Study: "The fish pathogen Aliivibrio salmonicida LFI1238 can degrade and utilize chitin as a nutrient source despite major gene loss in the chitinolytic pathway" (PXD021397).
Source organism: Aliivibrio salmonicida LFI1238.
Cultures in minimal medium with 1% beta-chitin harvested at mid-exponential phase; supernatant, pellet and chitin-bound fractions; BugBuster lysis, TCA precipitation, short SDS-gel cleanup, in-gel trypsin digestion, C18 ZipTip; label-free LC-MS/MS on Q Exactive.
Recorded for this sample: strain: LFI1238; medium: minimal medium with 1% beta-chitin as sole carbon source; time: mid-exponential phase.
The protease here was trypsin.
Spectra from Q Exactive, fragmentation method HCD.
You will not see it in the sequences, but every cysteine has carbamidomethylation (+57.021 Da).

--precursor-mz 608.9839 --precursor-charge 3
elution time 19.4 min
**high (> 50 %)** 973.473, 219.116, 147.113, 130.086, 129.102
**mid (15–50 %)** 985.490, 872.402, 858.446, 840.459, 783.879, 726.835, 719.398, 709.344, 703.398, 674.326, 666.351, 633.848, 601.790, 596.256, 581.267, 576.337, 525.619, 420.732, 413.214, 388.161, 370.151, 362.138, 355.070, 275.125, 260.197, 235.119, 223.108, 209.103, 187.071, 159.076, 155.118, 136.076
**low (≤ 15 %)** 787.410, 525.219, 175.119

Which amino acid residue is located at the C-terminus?
Lysine, symbol K.

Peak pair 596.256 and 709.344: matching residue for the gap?
Taking the difference yields 113.088, in agreement with leucine or isoleucine (L/I), residue mass 113.084.

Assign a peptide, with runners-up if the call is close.
SYHHALYLHSENLLK
Match probability: 99%

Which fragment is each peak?
y(1)-H2O = 129.102, y(1) = 147.113, y(1)-NH3 = 130.086, immonium Y = 136.076, a(2) = 223.108, y(6) = 703.398, b(3)-H2O = 370.151, b(3) = 388.161, b(12)++ = 726.835, y(7) = 840.459, int. HA = 209.103, b(5) = 596.256, int. HH = 275.125, y(7)++ = 420.732, b(6) = 709.344, y(12)++ = 719.398, b(7) = 872.402, y(2) = 260.197, b(8) = 985.490, y(13)+++ = 525.619, b(4) = 525.219